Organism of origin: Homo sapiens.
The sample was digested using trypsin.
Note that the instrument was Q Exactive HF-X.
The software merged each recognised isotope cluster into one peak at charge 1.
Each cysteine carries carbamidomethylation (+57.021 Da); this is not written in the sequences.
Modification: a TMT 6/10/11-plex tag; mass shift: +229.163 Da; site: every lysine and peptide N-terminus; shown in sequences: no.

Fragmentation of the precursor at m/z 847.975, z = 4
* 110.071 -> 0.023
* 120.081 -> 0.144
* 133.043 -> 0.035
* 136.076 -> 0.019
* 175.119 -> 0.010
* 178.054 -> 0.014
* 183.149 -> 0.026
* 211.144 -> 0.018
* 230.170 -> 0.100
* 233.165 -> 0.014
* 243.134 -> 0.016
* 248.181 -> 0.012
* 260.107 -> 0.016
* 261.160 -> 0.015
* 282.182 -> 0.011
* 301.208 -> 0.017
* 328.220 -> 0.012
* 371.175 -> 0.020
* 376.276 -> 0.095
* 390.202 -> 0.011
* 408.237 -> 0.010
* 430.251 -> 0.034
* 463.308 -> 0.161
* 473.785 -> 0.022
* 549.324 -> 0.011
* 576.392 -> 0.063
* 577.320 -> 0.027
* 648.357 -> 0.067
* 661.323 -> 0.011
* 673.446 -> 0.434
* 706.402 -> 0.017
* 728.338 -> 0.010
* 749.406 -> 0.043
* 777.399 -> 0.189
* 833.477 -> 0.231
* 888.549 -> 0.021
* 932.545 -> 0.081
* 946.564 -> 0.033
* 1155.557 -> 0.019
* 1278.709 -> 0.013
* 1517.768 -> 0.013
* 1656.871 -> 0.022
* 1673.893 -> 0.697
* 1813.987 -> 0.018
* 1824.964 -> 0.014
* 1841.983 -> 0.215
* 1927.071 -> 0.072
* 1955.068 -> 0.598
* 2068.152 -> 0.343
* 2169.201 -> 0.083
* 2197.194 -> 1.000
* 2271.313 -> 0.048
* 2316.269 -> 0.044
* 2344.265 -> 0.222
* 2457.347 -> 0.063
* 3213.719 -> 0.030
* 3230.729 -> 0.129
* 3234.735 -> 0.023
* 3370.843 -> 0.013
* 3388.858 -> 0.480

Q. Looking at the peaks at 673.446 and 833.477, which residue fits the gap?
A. gap=160.031; residue=cysteine (C) with carbamidomethylation; residue mass=160.031

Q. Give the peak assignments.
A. y1 +K 376.276, y2 +S 463.308, y3 +L 576.392, y4 +P 673.446, y5 +C 833.477, y6 +V 932.545, b4 946.564, b4^2 473.785, b8^2 706.402, b10 +FD 1673.893, b12 +PA 1841.983, b13 +L 1955.068, b14 +L 2068.152, b15 +E 2197.194, b16 +F 2344.265, b17 +L 2457.347, b18^2 +V 1278.709, y4-18^2 328.220, y5-18^2 408.237, y14-17 1813.987, b10-17 1656.871, b12-17 1824.964, a13 1927.071, a15 2169.201, a16 2316.269, internal PL-28 183.149, internal PL 211.144, internal FL-28 233.165, internal LE 243.134, internal VC 260.107, internal FL 261.160, internal PAL 282.182, internal CPL 371.175, internal LEF 390.202, internal PPRDFD 728.338, immonium F 120.081, immonium C(cam) 133.043, whole tag 230.170

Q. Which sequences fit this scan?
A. KTEEPPRDFDPALLEFLVCPLSK
Chance of being right: 99%
Close rivals: nothing close

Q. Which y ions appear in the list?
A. y1, y2, y3, y4, y5 and y6.

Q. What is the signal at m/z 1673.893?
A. It is b10 at m/z 1673.893: the first 10 residues (KTEEPPRDFD), charge 1+.

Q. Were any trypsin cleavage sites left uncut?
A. The sequence shows 2: after K1 and R7.